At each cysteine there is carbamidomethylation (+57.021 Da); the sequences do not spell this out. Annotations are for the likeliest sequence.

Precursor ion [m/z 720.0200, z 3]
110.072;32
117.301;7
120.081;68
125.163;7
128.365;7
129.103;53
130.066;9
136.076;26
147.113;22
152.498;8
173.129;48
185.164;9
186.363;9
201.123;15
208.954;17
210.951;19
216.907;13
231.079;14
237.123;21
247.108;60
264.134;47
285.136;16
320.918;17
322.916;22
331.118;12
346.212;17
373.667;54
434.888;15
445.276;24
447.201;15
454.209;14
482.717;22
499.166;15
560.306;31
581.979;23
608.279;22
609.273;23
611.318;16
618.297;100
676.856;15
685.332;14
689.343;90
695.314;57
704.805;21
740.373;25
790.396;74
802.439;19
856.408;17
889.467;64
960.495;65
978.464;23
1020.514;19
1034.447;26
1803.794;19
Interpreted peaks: 147.113 -> y(1) +K, 346.212 -> y(3) +QA, 445.276 -> y(4) +V, 560.306 -> y(5) +D, 689.343 -> y(6) +E, 802.439 -> y(7) +L, 889.467 -> y(8) +S, 960.495 -> y(9) +A, 790.396 -> y(14)++, 129.103 -> y(1)-H2O, 201.123 -> y(2)-NH3, 1034.447 -> b(8)-NH3, 110.072 -> imm H, 120.081 -> imm F, 136.076 -> imm Y
Possible peptides:
1) MRQYTSFHFASLEDVQAK | 99%
Chemical formula: C96H144N26O29S; Precursor mass error: +3.2 ppm; Matched intensity: 41%; Bonds covered: 9 of 17; Protein match: Serpin B3 (SERPINB3, P29508); Residues: 213-230; Precursor neutral mass: 2157.038 Da; Stretches of unproven order: M1-Y4, T5-F9, Q16-A17

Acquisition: The biological source of the sample is Homo sapiens. Spectra were acquired by HCD fragmentation.